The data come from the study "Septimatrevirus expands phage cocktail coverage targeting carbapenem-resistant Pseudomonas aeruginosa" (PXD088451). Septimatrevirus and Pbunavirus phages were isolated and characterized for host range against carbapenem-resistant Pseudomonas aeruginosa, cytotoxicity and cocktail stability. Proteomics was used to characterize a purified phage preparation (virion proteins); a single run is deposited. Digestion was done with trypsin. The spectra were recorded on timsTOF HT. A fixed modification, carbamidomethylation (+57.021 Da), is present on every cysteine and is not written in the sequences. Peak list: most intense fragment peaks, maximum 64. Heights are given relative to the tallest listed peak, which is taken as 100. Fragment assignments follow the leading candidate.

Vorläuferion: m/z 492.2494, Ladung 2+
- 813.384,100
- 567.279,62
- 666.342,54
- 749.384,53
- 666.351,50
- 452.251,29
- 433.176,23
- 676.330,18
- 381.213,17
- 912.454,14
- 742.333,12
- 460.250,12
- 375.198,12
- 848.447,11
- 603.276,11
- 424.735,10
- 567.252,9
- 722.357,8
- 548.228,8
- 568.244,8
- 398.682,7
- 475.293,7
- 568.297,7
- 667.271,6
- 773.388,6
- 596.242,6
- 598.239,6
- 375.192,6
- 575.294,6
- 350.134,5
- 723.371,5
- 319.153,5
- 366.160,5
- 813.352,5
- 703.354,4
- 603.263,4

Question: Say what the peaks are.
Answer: y3 (381.21), y4 (452.25), y5 (567.28), y6 (666.34), y7 (813.38), y8 (912.45), b6 (603.28), y7-64 (749.38), y7-17^2+ (398.68), y8-64 (848.45), b8-64 (773.39), prec-64^2+ (460.25), internal DAY (350.13), internal M[+15.9949]VDA (433.18)

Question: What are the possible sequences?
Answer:
  AVM[+15.9949]VDAYAK - 99%

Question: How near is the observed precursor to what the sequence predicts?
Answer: Calc. m/z 492.2470, error +5.0 ppm.